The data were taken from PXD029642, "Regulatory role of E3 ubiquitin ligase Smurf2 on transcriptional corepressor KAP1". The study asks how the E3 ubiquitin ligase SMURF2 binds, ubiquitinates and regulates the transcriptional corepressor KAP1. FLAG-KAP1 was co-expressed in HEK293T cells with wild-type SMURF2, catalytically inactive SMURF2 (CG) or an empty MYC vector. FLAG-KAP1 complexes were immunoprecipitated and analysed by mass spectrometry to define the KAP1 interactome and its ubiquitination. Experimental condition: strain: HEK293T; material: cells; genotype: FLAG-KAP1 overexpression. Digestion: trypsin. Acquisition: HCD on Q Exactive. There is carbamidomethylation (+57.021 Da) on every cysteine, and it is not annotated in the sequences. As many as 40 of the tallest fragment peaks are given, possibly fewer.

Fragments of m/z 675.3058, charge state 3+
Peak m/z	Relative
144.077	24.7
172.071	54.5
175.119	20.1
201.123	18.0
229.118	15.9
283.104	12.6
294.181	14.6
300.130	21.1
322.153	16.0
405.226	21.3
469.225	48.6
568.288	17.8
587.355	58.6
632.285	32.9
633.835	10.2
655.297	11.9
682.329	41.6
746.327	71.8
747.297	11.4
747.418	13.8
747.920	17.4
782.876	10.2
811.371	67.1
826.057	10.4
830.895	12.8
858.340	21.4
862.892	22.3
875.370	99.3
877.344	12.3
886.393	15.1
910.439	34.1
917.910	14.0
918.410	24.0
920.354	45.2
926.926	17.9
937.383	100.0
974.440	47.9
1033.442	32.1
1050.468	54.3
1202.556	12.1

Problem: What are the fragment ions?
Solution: y1 +R at 175.12 | y2 +M[+15.9949] at 322.15 | y3 +F at 469.23 | y4 +Y at 632.29 | y5 +N at 746.33 | y6 +E at 875.37 | y7 +V at 974.44 | y9 +DI at 1202.56 | y12^2 +FSK at 782.88 | y13^2 +C at 862.89 | y14^2 +Q at 926.93 | b1 +[+43.0058]-Q at 172.07 | b2 +Q at 300.13 | b7 at 937.38 | b8 +I at 1050.47 | y3-CH4SO at 405.23 | y4-CH4SO at 568.29 | y5-CH4SO at 682.33 | y6-CH4SO at 811.37 | y6-NH3 at 858.34 | y7-CH4SO at 910.44 | y13-CH4SO^2 at 830.90 | y14-H2O^2 at 917.91 | y14-NH3^2 at 918.41 | b2-NH3 at 283.10 | b7-NH3 at 920.35 | b8-NH3 at 1033.44 | a1 at 144.08 | int. DI-CO at 201.12 | int. DI at 229.12

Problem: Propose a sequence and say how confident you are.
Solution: [+43.0058]-QQCFSKDIVENYFM[+15.9949]R (confidence 0.90)